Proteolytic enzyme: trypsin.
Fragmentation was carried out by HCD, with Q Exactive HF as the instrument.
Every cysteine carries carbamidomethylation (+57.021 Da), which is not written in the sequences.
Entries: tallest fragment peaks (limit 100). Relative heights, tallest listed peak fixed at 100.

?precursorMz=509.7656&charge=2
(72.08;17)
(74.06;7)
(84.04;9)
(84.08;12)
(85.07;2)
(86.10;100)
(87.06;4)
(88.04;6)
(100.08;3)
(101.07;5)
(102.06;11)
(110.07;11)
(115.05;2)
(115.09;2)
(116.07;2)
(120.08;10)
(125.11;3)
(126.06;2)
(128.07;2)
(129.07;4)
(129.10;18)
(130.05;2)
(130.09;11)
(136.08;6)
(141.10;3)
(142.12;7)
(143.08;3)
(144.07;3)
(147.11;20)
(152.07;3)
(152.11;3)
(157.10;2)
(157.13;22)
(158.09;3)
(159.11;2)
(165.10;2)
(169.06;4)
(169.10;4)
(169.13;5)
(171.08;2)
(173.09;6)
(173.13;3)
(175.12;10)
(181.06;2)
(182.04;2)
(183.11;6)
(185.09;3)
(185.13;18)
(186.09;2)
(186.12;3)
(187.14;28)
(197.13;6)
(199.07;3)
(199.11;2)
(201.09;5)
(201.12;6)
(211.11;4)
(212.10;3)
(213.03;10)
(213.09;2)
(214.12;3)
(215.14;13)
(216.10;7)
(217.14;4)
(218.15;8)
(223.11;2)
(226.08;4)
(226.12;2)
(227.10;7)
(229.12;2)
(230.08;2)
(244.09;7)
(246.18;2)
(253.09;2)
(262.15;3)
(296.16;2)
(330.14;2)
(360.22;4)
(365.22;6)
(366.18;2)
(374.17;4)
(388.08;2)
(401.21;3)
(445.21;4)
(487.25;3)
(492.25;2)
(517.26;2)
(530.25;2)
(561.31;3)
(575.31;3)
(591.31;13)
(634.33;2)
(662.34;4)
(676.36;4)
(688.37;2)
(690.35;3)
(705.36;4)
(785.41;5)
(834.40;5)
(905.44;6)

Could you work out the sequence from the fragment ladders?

The precursor is at m/z 509.7656, its charge is 2+, and its neutral mass is 1017.517 Da.

y fragments, read from the C-terminus, starting with one water and one proton (19.018):
y1 147.11: +128.09 = K
y2 218.15: +71.04 = A
y3 365.22: +147.07 = F
y5 591.31: +226.09 = a mass that would fit E + P
y6 705.36: +114.05 = N
y7 834.40: +129.04 = E
y8 905.44: +71.04 = A
Spacing between the final y ion and MH+: 113.08 = L/I

Together the steps give LAEN[226.09]FAK, with each open stretch written as its mass. L = Leu or Ile.

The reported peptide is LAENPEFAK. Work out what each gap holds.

226.09 Da is PE, whose residues add up to 226.095.
Whole peptide: calculated 1017.513 Da, measured 1017.517.

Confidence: firm, 99%
Annotated peaks: 84.04 [E-H2O immonium]; 84.08 [K-NH3 immonium]; 86.10 [L/I immonium]; 87.06 [N immonium]; 102.06 [E immonium]; 120.08 [F immonium]; 129.10 [y1-H2O]; 130.09 [y1-NH3]; 147.11 [y1]; 157.13 [a2]; 185.13 [b2]; 201.12 [y2-NH3]; 218.15 [y2]; 296.16 [y5^2]; 365.22 [y3]; 374.17 [int PEF]; 445.21 [int PEFA]; 591.31 [y5]; 705.36 [y6]; 834.40 [y7]; 905.44 [y8]